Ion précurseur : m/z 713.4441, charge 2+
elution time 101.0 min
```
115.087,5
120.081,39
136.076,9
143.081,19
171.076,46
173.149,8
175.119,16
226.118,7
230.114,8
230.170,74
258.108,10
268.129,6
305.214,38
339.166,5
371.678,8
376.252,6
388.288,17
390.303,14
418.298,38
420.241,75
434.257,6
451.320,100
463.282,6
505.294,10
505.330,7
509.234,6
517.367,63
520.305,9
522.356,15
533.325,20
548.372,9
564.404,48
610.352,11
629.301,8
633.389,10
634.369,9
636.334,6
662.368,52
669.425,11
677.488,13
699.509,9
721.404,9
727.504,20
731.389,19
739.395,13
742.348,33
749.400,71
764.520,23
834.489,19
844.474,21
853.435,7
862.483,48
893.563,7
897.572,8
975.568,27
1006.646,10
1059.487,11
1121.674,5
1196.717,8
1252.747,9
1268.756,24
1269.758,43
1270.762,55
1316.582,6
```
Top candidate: [TMTpro]-DLESIIK[TMTpro] [0.99]
Modified residues: a TMTpro tag on the N-terminus and a TMTpro tag on K7; Calculated monoisotopic mass: 1424.8736 Da; Share of listed intensity explained: 45%; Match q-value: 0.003; Protein match: Nebulette (NEBL, O76041); Location: 452-458; Taxon: Homo sapiens; Observed mass: 1424.874 Da; Order taken from the database: none
Ion assignments: {"tag ion": 305.214, "b1": 420.241, "y1": 451.320, "a2": 505.330, "b2": 533.325, "y2": 564.404, "a3": 634.369, "b3": 662.368, "y3": 677.488, "a4": 721.404, "b4-H2O": 731.389, "b4": 749.400, "y4": 764.520, "a5": 834.489, "b5-H2O": 844.474, "b5": 862.483, "y5": 893.563, "b6": 975.568, "y6": 1006.646}

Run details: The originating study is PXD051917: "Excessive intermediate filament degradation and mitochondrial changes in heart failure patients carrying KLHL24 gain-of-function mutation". Sample origin: Homo sapiens. The digestion used trypsin. Fragmentation was carried out by HCD, with Orbitrap Exploris 480 as the instrument.